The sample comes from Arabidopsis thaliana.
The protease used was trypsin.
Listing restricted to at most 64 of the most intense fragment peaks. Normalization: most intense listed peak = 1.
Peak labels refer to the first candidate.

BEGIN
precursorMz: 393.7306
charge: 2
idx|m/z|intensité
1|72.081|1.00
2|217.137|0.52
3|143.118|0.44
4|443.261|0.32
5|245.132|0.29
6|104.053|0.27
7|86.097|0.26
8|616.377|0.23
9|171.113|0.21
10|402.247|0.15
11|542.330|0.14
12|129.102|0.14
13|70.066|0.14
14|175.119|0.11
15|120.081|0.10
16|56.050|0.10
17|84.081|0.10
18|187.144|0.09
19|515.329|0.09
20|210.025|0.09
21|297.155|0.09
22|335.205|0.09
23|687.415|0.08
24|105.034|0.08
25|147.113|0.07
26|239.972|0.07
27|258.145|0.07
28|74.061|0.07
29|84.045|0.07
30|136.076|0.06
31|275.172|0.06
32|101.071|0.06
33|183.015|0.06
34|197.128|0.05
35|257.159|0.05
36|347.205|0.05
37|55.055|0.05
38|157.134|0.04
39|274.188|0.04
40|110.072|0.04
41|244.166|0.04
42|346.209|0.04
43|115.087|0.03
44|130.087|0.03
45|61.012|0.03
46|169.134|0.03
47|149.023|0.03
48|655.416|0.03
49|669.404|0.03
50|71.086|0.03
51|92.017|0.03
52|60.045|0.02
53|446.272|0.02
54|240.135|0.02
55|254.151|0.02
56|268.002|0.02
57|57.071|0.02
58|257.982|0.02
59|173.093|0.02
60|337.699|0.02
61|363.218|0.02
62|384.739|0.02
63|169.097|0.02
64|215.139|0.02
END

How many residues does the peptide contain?
Length: 7 residues.

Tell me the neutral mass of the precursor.
First m/z − 1.00728, then × 2: 785.447 Da.

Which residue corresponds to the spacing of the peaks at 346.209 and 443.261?
The two peaks differ by 97.052; this matches proline (P), residue mass 97.053.

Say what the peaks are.
72.081: imm(V); 217.137: a2; 443.261: y4; 245.132: b2; 104.053: imm(M); 86.097: imm(L/I); 542.330: y5; 129.102: y1-H2O; 70.066: imm(P); 84.081: imm(K-NH3); 297.155: int(PAQ); 147.113: y1; 258.145: y2-NH3; 84.045: imm(Q-NH3); 275.172: y2; 101.071: imm(Q); 197.128: int(VP); 257.159: y2-H2O; 346.209: y3; 130.087: y1-NH3; 169.134: int(VP-CO); 655.416: y6; 169.097: int(PA)

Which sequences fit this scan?
MLVPAQK (99%)

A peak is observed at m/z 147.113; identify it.
It is y1 at m/z 147.113: the last residue (K), charge 1+.

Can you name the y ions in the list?
y1, y2, y3, y4, y5 and y6.